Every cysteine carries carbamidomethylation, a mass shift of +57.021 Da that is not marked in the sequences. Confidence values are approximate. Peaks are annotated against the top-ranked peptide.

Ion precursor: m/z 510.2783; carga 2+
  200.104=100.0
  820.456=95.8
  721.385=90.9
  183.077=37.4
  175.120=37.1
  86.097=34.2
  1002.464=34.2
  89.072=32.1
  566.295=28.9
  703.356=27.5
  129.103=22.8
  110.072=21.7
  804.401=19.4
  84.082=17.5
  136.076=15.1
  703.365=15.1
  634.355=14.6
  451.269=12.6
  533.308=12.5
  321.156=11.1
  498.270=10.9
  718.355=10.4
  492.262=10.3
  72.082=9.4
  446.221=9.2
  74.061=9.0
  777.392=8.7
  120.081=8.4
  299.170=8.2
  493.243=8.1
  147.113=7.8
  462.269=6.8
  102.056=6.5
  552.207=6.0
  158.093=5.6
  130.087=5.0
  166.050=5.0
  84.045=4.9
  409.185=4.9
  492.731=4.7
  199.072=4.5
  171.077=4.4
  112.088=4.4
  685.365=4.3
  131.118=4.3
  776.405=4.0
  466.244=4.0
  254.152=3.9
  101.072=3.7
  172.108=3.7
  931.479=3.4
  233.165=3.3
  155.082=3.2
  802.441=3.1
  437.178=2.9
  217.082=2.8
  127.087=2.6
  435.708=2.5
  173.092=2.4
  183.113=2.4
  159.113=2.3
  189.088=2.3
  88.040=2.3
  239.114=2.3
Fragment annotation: 72.082 [imm V] | 74.061 [imm T] | 84.045 [imm Q-NH3] | 101.072 [imm Q] | 112.088 [imm R-NH3] | 155.082 [int. TA-H2O] | 158.093 [y1-NH3+] | 171.077 [int. ST-H2O] | 172.108 [a2+] | 173.092 [int. TA] | 175.120 [y1+] | 183.077 [b2-NH3+] | 189.088 [int. ST] | 200.104 [b2+] | 299.170 [b3+] | 462.269 [y4+] | 466.244 [y9-NH3++] | 533.308 [y5+] | 634.355 [y6+] | 721.385 [y7+] | 802.441 [y8-H2O+] | 820.456 [y8+] | 931.479 [y9-NH3+]
Possible peptides:
* AQVSTATVSR	almost certain
PTMs: none | Molecular formula: C41H74N14O16 | Calculated mass: 1018.5407 Da | Explained intensity: 51% | Bond coverage: 6 of 9 | Measured neutral mass: 1018.542 Da | Order taken from the database: A1-Q2, T7-S9

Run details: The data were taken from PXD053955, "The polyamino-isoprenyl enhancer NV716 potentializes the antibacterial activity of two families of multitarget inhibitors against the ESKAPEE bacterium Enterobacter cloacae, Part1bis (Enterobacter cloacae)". Organism of origin: Enterobacter cloacae. Sample details: strain: ATCC 23355; material: cell lysate; extract: streptavidin enrichment of click-labelled proteins. Digest: trypsin. Acquired on Q Exactive Plus. These are deconvoluted peaks, so an ion of higher charge, the precursor included, can appear at its 1+ m/z.